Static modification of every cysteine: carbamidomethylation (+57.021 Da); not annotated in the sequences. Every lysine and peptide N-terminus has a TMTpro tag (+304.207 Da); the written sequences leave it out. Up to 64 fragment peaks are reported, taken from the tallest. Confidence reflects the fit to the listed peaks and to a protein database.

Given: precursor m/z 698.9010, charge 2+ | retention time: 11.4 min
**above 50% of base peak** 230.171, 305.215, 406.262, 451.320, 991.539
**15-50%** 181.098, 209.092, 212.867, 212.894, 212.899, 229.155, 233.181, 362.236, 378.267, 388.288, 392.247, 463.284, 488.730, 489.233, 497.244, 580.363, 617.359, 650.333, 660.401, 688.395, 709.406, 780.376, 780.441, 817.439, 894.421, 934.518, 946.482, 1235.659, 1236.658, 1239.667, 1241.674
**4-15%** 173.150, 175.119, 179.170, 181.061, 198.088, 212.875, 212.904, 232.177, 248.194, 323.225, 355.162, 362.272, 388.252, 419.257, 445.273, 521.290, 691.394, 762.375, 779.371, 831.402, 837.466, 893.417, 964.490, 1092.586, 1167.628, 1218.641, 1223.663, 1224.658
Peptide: TGPGAEEK
Chance of being right: 0.99
Theoretical neutral mass: 1395.7855 Da; Mass error: +1.4 ppm; Matched intensity: 48%; Bonds covered: 7 of 7
Matched peaks: 305.215 [tag ion], 355.162 [int. PGAE], 378.267 [a1], 406.262 [b1], 445.273 [b2-H2O], 451.320 [y1], 463.284 [b2], 580.363 [y2], 617.359 [b4], 660.401 [a5], 688.395 [b5], 691.394 [y3-H2O], 709.406 [y3], 780.441 [y4], 817.439 [b6], 837.466 [y5], 934.518 [y6], 946.482 [b7], 991.539 [y7]

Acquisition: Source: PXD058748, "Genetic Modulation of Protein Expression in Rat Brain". The material is from Rattus norvegicus. The sample: material: whole brain. Protease used: trypsin. Peptides were fragmented with HCD and the spectra were recorded on Orbitrap Fusion.